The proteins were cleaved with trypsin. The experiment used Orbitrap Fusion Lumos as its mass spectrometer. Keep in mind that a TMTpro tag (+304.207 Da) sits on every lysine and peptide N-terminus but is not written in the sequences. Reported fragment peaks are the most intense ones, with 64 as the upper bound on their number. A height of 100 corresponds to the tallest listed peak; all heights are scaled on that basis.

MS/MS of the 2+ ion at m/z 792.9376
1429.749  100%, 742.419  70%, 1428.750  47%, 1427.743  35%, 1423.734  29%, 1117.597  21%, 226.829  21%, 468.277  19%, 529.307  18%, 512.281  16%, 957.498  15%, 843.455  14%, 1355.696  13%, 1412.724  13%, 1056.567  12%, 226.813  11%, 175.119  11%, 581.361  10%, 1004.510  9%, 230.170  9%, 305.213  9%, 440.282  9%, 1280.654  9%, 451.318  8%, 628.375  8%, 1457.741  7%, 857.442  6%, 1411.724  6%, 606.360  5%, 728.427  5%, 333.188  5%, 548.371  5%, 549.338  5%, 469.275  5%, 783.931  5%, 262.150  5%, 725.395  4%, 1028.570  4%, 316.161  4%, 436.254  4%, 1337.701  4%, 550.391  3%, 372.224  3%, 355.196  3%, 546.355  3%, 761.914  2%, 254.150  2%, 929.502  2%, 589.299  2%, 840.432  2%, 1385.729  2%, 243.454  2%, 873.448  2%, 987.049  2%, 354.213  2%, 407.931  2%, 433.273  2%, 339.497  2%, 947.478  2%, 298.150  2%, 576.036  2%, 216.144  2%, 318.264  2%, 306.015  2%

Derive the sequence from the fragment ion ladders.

The uncharged mass of the precursor at m/z 792.9376 (2+) is 1583.861 Da.

The y ladder begins at 19.018 (water plus a proton) and is read from the C-terminus:
y1 175.119: +156.101 = R
y3 333.188: +158.069 = maybe A + S, or G + T; order not shown
y5 529.307: +196.119 = maybe P + V; order not shown
y6 628.375: +99.068 = V
y7 742.419: +114.044 = N
y8 857.442: +115.023 = D
y9 1004.510: +147.068 = F
y10 1117.597: +113.087 = L/I
Interval from the last y ion to the full peptide (MH+): 467.27 = Y with the terminal +304.21

Here is the b series, read from the N-terminus and starting from a proton (1.007):
b1 468.277: +467.270 = Y with the terminal +304.21
b2 581.361: +113.084 = L/I
b3 728.427: +147.066 = F
b4 843.455: +115.028 = D
b5 957.498: +114.043 = N
b6 1056.567: +99.069 = V

Putting the steps together: YLFDNV{196.119}{158.069}R. This is not a full sequence. L stands for leucine or isoleucine, which have the same mass.

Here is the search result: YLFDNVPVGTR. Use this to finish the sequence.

Gap 196.119 -> PV (196.121)
Gap 158.069 -> GT (158.069)
The whole peptide comes to 1583.863 Da, against 1583.861 measured.

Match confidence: 0.99
Ions assigned:
175.119: y1
254.150: internal PVG
305.213: cleaved tag
316.161: y3-NH3
333.188: y3
355.196: internal PVGT
440.282: a1
468.277: b1
512.281: y5-NH3
529.307: y5
581.361: b2
628.375: y6
725.395: y7-NH3
728.427: b3
742.419: y7
783.931: precursor-H2O++
843.455: b4
857.442: y8
929.502: a5
957.498: b5
1004.510: y9
1028.570: a6
1056.567: b6
1117.597: y10